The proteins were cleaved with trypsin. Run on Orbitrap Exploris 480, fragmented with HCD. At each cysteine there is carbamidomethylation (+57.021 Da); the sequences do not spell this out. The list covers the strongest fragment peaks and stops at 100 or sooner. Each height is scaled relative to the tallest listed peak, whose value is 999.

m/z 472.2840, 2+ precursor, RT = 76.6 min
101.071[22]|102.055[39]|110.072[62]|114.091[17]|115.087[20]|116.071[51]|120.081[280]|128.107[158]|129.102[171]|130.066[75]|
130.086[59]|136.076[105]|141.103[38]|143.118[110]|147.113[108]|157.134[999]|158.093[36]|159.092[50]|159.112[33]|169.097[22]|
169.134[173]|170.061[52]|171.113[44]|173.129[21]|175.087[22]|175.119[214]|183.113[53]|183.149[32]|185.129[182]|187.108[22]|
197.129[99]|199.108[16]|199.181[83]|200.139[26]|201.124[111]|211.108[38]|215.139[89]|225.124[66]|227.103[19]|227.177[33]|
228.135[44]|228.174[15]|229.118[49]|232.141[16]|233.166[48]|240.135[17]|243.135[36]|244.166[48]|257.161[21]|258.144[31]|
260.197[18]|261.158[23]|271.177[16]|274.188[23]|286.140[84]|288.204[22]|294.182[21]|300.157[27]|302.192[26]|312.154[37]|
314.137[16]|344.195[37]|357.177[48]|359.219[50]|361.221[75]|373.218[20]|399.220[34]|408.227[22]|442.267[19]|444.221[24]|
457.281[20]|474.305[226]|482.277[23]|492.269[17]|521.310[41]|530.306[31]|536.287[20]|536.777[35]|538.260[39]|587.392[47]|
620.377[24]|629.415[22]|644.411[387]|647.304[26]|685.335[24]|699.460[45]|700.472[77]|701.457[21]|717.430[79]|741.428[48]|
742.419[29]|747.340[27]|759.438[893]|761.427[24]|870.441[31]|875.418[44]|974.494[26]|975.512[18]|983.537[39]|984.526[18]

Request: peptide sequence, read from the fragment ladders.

The precursor appears at m/z 472.2840 with charge 2+; its neutral mass is 942.553 Da.

y series read C-terminus first; origin at water plus a proton (19.018):
y1 175.119: +156.101 = R
y2 274.188: +99.069 = V
y3 361.221: +87.033 = S
y4 474.305: +113.084 = L/I
y5 587.392: +113.087 = L/I
y6 644.411: +57.019 = G
y7 759.438: +115.027 = D
Beyond the last y ion, up to the whole peptide (MH+): 184.12 = a gap that may be A + L/I (this step gives no order)

Starting from a proton (1.007), the b series reads from the N-terminus:
b2 185.129: +184.122 = a gap that may be A + L/I (this step gives no order)
b3 300.157: +115.028 = D
b4 357.177: +57.020 = G

Result: (184.122 Da)DGLLSVR, incomplete where a mass is shown. Read L as L or I.

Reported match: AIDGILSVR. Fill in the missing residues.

184.122 = AI (calculated 184.121)
The whole peptide comes to 942.550 Da, against 942.553 measured.

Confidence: confident
Annotation:
143.12  GI-28 internal
157.13  a2
158.09  y1-17
159.11  SV-28 internal
169.10  SV-18 internal
171.11  GI internal
173.13  LS-28 internal
175.12  y1
183.11  LS-18 internal
185.13  b2
187.11  SV internal
199.18  IL-28 internal
201.12  LS internal
227.18  IL internal
229.12  ID internal
257.16  y2-17
274.19  y2
286.14  IDG internal
300.16  b3
344.20  y3-17
357.18  b4
361.22  y3
457.28  y4-17
474.31  y4
587.39  y5
644.41  y6
741.43  y7-18
742.42  y7-17
759.44  y7
Further peaks fit a co-eluting peptide: LNPVINFK, charge 2, m/z 472.78; its peaks: y1 147.11, b2 228.14, y2 294.18, y3 408.23, y4 521.31, y5 620.38, y6 717.43